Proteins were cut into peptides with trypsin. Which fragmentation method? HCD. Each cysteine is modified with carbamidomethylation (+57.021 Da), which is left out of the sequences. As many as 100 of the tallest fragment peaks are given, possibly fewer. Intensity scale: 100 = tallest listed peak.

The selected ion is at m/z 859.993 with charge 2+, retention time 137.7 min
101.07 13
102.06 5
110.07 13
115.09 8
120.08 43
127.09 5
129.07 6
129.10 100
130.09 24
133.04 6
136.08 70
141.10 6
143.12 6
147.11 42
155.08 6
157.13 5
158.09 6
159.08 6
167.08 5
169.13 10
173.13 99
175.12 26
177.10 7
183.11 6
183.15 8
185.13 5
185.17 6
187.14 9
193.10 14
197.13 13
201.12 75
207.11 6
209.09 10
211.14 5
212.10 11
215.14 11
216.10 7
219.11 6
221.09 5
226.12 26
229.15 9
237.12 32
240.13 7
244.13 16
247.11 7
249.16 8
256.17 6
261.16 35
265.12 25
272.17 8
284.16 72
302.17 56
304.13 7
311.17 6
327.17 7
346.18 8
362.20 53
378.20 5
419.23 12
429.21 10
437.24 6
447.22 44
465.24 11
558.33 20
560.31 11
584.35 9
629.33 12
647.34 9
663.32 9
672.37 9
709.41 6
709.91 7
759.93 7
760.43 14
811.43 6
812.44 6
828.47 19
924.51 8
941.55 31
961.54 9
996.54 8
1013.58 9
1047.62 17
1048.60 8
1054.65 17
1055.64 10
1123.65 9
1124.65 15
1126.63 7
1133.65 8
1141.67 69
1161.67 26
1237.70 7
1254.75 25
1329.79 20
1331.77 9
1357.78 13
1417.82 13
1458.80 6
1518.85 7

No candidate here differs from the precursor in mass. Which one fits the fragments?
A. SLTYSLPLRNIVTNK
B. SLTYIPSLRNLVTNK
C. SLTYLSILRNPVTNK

Answer: C, SLTYLSILRNPVTNK.

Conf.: near certain
Explained peaks: 147.11: y1 | 261.16: y2 | 362.20: y3 | 558.33: y5 | 672.37: y6 | 828.47: y7 | 941.55: y8 | 1054.65: y9 | 1141.67: y10 | 1254.75: y11 | 1417.82: y12 | 709.41: y12²⁺ | 1518.85: y13 | 759.93: y13²⁺ | 201.12: b2 | 302.17: b3 | 465.24: b4 | 1047.62: b9 | 1161.67: b10 | 1357.78: b12 | 129.10: y1-H2O | 130.09: y1-NH3 | 244.13: y2-NH3 | 811.43: y7-NH3 | 924.51: y8-NH3 | 1123.65: y10-H2O | 1124.65: y10-NH3 | 183.11: b2-H2O | 284.16: b3-H2O | 447.22: b4-H2O | 560.31: b5-H2O | 647.34: b6-H2O | 760.43: b7-H2O | 173.13: a2 | 437.24: a4 | 1329.79: a12 | 169.13: int PV-CO | 187.14: int LT-CO | 197.13: int PV | 212.10: int NP | 215.14: int LT | 216.10: int TN | 237.12: int TY-CO | 247.11: int TY-H2O | 265.12: int TY | 311.17: int NPV | 378.20: int LTY | 136.08: Y immonium | 709.91: y12²⁺+i